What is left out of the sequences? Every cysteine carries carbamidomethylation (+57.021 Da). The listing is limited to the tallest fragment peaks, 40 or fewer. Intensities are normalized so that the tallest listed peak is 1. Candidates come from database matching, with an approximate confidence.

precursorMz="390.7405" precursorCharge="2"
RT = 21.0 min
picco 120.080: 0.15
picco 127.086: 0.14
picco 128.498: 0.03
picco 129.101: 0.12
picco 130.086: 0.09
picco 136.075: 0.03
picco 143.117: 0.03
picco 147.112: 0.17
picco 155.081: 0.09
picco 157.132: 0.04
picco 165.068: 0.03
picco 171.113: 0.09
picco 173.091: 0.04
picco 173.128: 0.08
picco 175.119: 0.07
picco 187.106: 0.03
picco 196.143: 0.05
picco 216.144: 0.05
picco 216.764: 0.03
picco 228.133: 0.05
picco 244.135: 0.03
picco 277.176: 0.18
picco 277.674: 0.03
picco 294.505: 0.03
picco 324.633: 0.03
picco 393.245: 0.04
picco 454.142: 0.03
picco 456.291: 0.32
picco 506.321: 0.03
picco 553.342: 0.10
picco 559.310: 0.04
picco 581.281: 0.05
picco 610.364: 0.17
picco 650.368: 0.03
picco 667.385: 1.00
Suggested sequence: IGGPPLAR, very high
Chemical formula: C35H61N11O9 | Calculated monoisotopic mass: 779.4654 Da | Error: +1.4 ppm | Cleavages seen: 5 of 7 | Observed mass: 779.466 Da | Order taken from the database: P5-A7
Labelled peaks:
y_7: 667.385
y_4: 456.291
y_5^2+: 277.176
y_6: 610.364
int(GP-CO): 127.086
y_5: 553.342
b_2: 171.113
int(GP): 155.081
y_1: 175.119
b_3: 228.133
a_2: 143.117

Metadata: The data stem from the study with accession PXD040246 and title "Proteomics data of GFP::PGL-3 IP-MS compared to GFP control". The sample was prepared from Caenorhabditis elegans. Proteins were cut into peptides with trypsin. Mass spectrometer: Orbitrap Exploris 480. Fragmentation method: HCD.